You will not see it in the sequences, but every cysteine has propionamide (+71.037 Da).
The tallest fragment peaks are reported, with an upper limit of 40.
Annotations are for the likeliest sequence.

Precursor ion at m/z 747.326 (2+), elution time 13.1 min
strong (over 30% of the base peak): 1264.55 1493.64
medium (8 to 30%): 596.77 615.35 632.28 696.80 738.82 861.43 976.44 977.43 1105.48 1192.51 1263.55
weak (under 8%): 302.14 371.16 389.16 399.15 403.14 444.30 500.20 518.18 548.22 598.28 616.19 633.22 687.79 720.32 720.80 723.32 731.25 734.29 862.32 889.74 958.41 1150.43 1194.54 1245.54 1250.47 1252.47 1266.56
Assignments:
615.35 → y6
861.43 → y8
976.44 → y9
1105.48 → y10
1192.51 → y11
596.77 → y11 2+
1263.55 → y12
632.28 → y12 2+
696.80 → y13 2+
302.14 → b3
389.16 → b4
633.22 → b6
1250.47 → b12
1245.54 → y12-H2O
687.79 → y13-H2O 2+
371.16 → b4-H2O
500.20 → b5-H2O
738.82 → precursor-NH3 2+
1493.64 → precursor
Candidate peptides:
- TEASEDDMGDKAPK	secure, 99%
Monoisotopic mass: 1492.6352 Da; Bonds covered: 8 of 13; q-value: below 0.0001; Protein match: Receptor expression-enhancing protein 2 (REEP2, Q9BRK0); Residues: 205-218; Order not fixed by the main ion series: D7-M8, G9-A12, P13-K14

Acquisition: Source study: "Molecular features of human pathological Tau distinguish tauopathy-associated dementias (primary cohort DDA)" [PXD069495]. Organism: Homo sapiens. The sample: material: cerebral cortex; clinical group: Alzheimer disease; extract: sarkosyl-insoluble fraction. The peptides come from proteins digested with trypsin. The mass spectrometer used for acquisition was timsTOF Pro.